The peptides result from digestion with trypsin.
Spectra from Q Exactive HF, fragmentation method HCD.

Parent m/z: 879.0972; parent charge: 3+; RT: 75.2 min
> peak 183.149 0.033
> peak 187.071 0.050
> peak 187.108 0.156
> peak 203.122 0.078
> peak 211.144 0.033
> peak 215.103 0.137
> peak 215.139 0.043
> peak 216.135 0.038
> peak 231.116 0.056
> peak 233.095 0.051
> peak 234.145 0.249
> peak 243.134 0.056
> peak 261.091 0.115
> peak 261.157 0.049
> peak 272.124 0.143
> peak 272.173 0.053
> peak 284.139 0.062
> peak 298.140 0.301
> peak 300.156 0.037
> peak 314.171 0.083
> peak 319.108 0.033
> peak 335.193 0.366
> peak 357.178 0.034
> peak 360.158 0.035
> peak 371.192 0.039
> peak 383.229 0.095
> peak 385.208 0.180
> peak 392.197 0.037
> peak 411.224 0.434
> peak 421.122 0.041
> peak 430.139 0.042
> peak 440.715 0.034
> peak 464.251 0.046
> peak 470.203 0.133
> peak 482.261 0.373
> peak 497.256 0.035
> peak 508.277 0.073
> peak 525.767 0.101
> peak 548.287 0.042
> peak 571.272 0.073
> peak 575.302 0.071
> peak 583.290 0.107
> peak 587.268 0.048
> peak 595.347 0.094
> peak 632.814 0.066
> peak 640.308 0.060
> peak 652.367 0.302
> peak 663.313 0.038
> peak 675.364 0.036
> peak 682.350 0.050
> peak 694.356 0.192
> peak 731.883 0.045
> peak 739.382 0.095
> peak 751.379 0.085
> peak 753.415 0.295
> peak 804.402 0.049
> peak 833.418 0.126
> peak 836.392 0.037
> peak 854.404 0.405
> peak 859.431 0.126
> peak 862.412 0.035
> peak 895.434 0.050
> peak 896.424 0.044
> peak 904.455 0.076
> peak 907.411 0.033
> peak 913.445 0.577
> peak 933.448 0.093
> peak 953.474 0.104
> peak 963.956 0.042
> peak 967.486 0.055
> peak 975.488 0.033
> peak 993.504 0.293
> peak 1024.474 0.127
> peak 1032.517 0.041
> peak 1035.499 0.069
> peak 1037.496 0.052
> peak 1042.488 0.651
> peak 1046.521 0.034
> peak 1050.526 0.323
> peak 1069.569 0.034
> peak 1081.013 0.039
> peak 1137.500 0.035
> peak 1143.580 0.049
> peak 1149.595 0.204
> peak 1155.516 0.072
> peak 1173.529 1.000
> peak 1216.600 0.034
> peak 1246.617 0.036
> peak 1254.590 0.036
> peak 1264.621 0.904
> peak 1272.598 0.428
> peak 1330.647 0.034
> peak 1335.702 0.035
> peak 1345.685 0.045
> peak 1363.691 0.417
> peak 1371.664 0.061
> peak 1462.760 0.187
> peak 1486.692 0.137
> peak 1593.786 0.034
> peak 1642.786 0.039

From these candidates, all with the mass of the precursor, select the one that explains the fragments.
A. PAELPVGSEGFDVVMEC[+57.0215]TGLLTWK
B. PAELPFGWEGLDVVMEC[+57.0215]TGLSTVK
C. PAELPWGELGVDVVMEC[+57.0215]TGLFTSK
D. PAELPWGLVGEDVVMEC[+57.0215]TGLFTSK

The answer is C.

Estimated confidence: high, 99%
Interpreted peaks: int LP-CO at 183.149 | int GE at 187.071 | int VD-CO at 187.108 | int VM-CO at 203.122 | int LP at 211.144 | int VD at 215.103 | int EL-CO at 215.139 | y(2)-H2O at 216.135 | int VM at 231.116 | int ME-CO at 233.095 | y(2) at 234.145 | int EL at 243.134 | int ME at 261.091 | int GVD at 272.124 | int PW at 284.139 | b(3) at 298.140 | int GEL at 300.156 | int AEL at 314.171 | int C[+57.0215]TG at 319.108 | y(3) at 335.193 | int GELG at 357.178 | int VME at 360.158 | int GVDV at 371.192 | a(4) at 383.229 | int LGVD at 385.208 | b(4) at 411.224 | int MEC[+57.0215] at 421.122 | y(4)-H2O at 464.251 | int PWGE at 470.203 | y(4) at 482.261 | b(5) at 508.277 | int PWGEL at 583.290 | y(10)²⁺ at 587.268 | y(5) at 595.347 | int PWGELG at 640.308 | y(6) at 652.367 | b(6) at 694.356 | b(7) at 751.379 | y(7) at 753.415 | b(8)-H2O at 862.412 | y(8)-H2O at 895.434 | y(8)-NH3 at 896.424 | y(8) at 913.445 | b(9)-H2O at 975.488 | b(9) at 993.504 | y(9)-H2O at 1024.474 | b(10)-H2O at 1032.517 | y(9) at 1042.488 | b(10) at 1050.526 | b(11) at 1149.595 | y(10)-H2O at 1155.516 | y(10) at 1173.529 | b(12)-H2O at 1246.617 | y(11)-H2O at 1254.590 | b(12) at 1264.621 | y(11) at 1272.598 | a(13) at 1335.702 | b(13)-H2O at 1345.685 | b(13) at 1363.691 | y(12) at 1371.664 | b(14) at 1462.760 | y(13) at 1486.692 | b(15) at 1593.786 | y(15) at 1642.786